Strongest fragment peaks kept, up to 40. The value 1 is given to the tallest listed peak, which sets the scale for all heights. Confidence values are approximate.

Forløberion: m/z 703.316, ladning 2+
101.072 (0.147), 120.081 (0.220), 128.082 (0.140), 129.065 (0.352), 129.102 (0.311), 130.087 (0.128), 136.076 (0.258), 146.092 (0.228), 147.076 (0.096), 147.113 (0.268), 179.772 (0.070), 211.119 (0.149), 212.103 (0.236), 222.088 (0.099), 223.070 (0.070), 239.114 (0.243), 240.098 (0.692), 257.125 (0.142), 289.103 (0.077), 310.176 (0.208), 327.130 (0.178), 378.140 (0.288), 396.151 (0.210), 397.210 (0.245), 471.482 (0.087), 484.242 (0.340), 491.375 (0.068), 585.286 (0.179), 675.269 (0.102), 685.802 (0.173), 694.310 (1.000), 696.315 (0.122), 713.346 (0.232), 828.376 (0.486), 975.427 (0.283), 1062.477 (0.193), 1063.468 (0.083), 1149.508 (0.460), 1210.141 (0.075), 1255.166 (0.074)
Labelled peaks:
147.113 → y1 +K
310.176 → y2 +Y
397.210 → y3 +S
484.242 → y4 +S
585.286 → y5 +T
713.346 → y6 +Q
828.376 → y7 +D
1062.477 → y9 +SF
1149.508 → y10 +S
257.125 → b2 +QQ
129.102 → y1-H2O
130.087 → y1-NH3
696.315 → y6-NH3
239.114 → b2-H2O
240.098 → b2-NH3
327.130 → b3-NH3
675.269 → b6-H2O
101.072 → a1
694.310 → precursor-H2O^2+
120.081 → imm F
136.076 → imm Y
Candidate: QQSSFDQTSSYK (confidence 0.99)
Monoisotopic mass: 1404.6157 Da
Backbone bonds with an ion: 9 of 11
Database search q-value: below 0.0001
Stretches of unproven order: S4-F5

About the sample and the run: The sample originates from Diaphorina citri. The study compares protein profiles of blue and non-blue (gray and yellow) color morphs of the Asian citrus psyllid, which differ in flight capacity and in how efficiently they transmit the Huanglongbing-associated bacterium. It also asks how infection with that bacterium changes the abundance of immunity-related proteins in each morph. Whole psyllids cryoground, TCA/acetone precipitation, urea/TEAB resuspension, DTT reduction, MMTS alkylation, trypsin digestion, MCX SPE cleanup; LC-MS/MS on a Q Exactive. Protease: trypsin. Measured on Q Exactive.